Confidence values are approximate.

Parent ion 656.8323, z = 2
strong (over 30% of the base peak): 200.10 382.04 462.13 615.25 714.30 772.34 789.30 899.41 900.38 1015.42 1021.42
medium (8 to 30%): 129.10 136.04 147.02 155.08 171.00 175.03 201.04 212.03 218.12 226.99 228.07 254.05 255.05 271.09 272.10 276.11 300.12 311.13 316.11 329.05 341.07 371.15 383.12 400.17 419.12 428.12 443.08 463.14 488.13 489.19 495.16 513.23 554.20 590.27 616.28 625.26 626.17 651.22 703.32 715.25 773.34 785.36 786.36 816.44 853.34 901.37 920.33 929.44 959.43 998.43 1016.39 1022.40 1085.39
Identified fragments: 147.02 (y1+ +K), 218.12 (y2+ +A), 462.13 (y4+ +PF), 625.26 (y5+ +Y), 772.34 (y6+ +F), 901.37 (y7+ +E), 1015.42 (y8+ +N), 129.10 (y1-H2O+), 200.10 (y2-H2O+), 998.43 (y8-NH3+), 513.23 (a5+), 136.04 (immonium Y), 463.14 (y4+ iso1), 626.17 (y5+ iso1), 773.34 (y6+ iso1), 1016.39 (y8+ iso1)
Rank 1: ISPNEFYPFAK
Conf.: 0.99
PTMs: none | Elemental formula: C64H89N13O17 | Intensity explained: 31% | Bond coverage: 7 of 10 | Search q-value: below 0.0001 | From protein: N-acetyltransferase domain-containing protein (Tery_3479, Q10YV5) | Protein positions: 40-50 | Measured neutral mass: 1311.650 Da | Residues whose order the peaks leave open: I1-P3, P8-F9

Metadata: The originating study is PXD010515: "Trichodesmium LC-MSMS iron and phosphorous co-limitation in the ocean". Sample origin: Trichodesmium erythraeum IMS101. Experimental condition: strain: IMS101. Protease used: trypsin. The mass spectrometer was Orbitrap Fusion. Fragment m/z values are accurate only to about 0.5.